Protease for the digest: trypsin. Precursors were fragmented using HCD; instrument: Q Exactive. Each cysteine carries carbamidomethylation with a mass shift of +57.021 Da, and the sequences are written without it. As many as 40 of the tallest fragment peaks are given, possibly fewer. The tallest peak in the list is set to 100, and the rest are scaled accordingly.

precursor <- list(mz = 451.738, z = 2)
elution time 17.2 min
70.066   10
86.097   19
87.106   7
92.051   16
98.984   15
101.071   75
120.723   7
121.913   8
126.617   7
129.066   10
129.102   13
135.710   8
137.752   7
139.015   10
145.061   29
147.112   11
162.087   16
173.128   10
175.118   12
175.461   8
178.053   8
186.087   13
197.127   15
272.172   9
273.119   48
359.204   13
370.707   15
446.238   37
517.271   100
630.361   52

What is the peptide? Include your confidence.
SGQIASSPR
Conf.: high

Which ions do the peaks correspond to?
imm(P)	70.07
imm(L/I)	86.10
imm(Q)	101.07
b2	145.06
y1	175.12
int(GQ)	186.09
y2	272.17
b3	273.12
y3	359.20
y7-H2O++	370.71
y4	446.24
y5	517.27
y6	630.36

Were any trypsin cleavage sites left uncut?
Zero missed sites.

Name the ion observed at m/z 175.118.
The signal at m/z 175.118 is annotated y1: the last residue (R), charge 1+.